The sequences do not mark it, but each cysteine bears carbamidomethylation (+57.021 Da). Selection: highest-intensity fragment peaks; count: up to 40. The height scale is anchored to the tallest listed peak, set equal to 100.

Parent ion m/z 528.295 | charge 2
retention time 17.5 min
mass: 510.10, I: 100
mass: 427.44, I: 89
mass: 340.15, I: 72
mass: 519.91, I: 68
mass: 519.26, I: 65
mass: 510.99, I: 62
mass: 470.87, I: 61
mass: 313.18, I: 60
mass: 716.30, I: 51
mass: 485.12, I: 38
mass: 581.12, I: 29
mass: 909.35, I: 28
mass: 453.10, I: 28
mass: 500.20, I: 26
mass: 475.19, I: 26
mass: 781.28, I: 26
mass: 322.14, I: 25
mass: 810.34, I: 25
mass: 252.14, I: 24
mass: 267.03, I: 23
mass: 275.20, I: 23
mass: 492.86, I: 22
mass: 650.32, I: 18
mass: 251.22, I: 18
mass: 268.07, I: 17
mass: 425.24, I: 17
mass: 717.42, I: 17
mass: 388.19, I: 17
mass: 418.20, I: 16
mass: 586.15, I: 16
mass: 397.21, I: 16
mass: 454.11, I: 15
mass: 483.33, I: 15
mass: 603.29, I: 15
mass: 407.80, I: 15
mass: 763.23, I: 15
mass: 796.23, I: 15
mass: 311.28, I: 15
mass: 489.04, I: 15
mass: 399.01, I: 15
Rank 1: DSHLQSLKK, probability 99%
PTMs: none | Theoretical neutral mass: 1054.5771 Da | Intensity explained: 45% | Backbone bonds with an ion: 8 of 8 | Protein match: DNA repair protein RecN (recN, P17894) | Location: 341-349 | Residues the ladder does not order: none
Fragment assignments:
mass: 510.10, I: 100, label: ?
mass: 427.44, I: 89, label: y7 2+
mass: 340.15, I: 72, label: b3
mass: 519.91, I: 68, label: ?
mass: 519.26, I: 65, label: prec-H2O 2+
mass: 510.99, I: 62, label: ?
mass: 470.87, I: 61, label: y8 2+
mass: 313.18, I: 60, label: ?
mass: 716.30, I: 51, label: y6
mass: 485.12, I: 38, label: ?
mass: 581.12, I: 29, label: b5
mass: 909.35, I: 28, label: b8
mass: 453.10, I: 28, label: b4
mass: 500.20, I: 26, label: ?
mass: 475.19, I: 26, label: y4
mass: 781.28, I: 26, label: b7
mass: 322.14, I: 25, label: ?
mass: 810.34, I: 25, label: ?
mass: 252.14, I: 24, label: ?
mass: 267.03, I: 23, label: ?
mass: 275.20, I: 23, label: y2
mass: 492.86, I: 22, label: ?
mass: 650.32, I: 18, label: ?
mass: 251.22, I: 18, label: ?
mass: 268.07, I: 17, label: ?
mass: 425.24, I: 17, label: ?
mass: 717.42, I: 17, label: y6 M+1
mass: 388.19, I: 17, label: y3
mass: 418.20, I: 16, label: ?
mass: 586.15, I: 16, label: ?
mass: 397.21, I: 16, label: ?
mass: 454.11, I: 15, label: ?
mass: 483.33, I: 15, label: ?
mass: 603.29, I: 15, label: y5
mass: 407.80, I: 15, label: ?
mass: 763.23, I: 15, label: b7-H2O
mass: 796.23, I: 15, label: ?
mass: 311.28, I: 15, label: ?
mass: 489.04, I: 15, label: ?
mass: 399.01, I: 15, label: ?

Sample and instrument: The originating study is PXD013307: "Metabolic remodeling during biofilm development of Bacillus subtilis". The origin of the sample is Bacillus subtilis subsp. subtilis NCIB 3610 = ATCC 6051 = DSM 10. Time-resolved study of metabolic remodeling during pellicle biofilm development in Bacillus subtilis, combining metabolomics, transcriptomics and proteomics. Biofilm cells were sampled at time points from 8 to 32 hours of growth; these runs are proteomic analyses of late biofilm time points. Conditions of this sample: strain: NCIB 3610; material: pellicle biofilm cells; time: 28 h. The proteins were cleaved with trypsin. Acquired with HCD fragmentation. Fragment masses are of low resolution, good to about 0.5 m/z.